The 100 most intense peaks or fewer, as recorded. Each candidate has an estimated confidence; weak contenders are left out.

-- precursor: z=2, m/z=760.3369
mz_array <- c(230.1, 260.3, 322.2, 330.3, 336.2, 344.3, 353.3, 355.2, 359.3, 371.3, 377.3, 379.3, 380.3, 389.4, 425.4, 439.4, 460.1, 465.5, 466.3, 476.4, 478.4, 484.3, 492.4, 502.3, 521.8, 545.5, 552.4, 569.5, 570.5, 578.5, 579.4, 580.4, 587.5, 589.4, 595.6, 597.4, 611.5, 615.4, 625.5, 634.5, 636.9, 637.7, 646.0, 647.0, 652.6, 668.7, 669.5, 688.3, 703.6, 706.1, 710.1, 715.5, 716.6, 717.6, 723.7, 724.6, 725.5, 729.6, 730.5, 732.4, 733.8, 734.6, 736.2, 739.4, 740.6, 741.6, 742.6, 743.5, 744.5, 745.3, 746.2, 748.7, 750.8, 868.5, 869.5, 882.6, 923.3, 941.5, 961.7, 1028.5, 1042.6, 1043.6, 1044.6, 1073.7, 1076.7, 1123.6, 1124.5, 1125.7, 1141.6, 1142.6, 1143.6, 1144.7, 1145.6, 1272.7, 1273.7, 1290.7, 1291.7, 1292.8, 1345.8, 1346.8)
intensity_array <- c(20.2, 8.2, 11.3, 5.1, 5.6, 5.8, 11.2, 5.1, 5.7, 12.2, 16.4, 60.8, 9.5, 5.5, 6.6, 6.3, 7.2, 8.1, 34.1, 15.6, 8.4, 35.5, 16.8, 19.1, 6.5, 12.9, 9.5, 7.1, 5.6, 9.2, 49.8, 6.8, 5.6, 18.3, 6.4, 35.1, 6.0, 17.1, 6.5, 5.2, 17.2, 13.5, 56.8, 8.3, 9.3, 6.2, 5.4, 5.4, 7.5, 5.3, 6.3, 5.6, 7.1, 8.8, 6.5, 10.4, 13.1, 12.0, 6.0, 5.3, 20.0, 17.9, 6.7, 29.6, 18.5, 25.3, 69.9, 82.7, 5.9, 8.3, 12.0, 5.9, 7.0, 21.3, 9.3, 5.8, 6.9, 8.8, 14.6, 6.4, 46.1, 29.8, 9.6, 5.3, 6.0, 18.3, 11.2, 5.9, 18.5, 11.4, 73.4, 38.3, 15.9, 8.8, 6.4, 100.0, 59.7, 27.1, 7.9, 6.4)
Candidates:
- TQFTC[+71.0371]EC[+57.0215]SIGFR, probability 90%
Modifications: propionamide on C5 and carbamidomethylation on C7 | Theoretical neutral mass: 1518.6595 Da | Bond coverage: 10 of 11 | Protein match: Nidogen-1 (NID1, P14543) | Position in protein: 691-702 | Measured neutral mass: 1518.659 Da | Order taken from the database: T1-Q2
Explained peaks:
* 230.1 = b2
* 322.2 = y2
* 359.3 = b3-H2O
* 377.3 = b3
* 379.3 = y3
* 380.3 = y3 isotope
* 478.4 = b4
* 492.4 = y4
* 579.4 = y5
* 580.4 = y5 isotope
* 646.0 = y10 2+
* 739.4 = y6
* 740.6 = y6 isotope
* 868.5 = y7
* 869.5 = y7 isotope
* 923.3 = b7-H2O
* 941.5 = b7
* 1028.5 = b8
* 1042.6 = y8
* 1043.6 = y8 isotope
* 1123.6 = b9-H2O
* 1141.6 = b9
* 1142.6 = b9 isotope
* 1143.6 = y9
* 1144.7 = y9 isotope
* 1290.7 = y10
* 1291.7 = y10 isotope
* 1345.8 = b11
* 1346.8 = b11 isotope

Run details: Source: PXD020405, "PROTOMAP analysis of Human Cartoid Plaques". The sample was sourced from Homo sapiens. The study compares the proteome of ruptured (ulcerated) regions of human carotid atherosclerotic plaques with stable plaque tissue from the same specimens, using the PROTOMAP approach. Protease for the digest: trypsin. Fragmentation method: CID. Low-resolution MS/MS; allow 0.5 m/z on fragment masses.